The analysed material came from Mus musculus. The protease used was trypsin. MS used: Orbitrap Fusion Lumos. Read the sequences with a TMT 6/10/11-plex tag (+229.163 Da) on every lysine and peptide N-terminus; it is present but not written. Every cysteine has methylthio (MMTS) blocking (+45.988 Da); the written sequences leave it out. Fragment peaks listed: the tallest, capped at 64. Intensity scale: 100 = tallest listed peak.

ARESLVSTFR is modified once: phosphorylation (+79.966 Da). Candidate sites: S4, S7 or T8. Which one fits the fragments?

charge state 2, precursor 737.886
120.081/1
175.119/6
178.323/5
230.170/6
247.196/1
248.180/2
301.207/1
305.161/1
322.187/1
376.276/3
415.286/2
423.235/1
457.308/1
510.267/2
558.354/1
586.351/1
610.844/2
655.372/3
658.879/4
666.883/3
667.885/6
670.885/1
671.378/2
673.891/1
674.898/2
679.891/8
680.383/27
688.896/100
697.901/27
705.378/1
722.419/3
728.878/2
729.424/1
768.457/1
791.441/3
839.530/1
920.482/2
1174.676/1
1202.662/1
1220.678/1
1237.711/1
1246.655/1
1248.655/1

Placement on S4 fits y4 at 510.267 and y6 at 722.419; placement on S7 does not. S4 fits y3 at 423.235, y4 at 510.267 and y6 at 722.419; the alternative, T8, fails to. The location is S4: ARES(+79.97)LVSTFR.

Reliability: 0.99
Annotated peaks: y1 (175.119) | y2 (322.187) | y3 (423.235) | y4 (510.267) | y6 (722.419) | b1 (301.207) | b2 (457.308) | b3 (586.351) | y2-NH3 (305.161) | y7-H3PO4 (791.441) | y8-H3PO4 (920.482) | b4-H3PO4 (655.372) | b5-H3PO4 (768.457) | b9-H3PO4 (1202.662) | a3 (558.354) | parent-H3PO4++ (688.896) | parent-H2O++ (728.878) | Imm-F (120.081) | cleaved tag (230.170)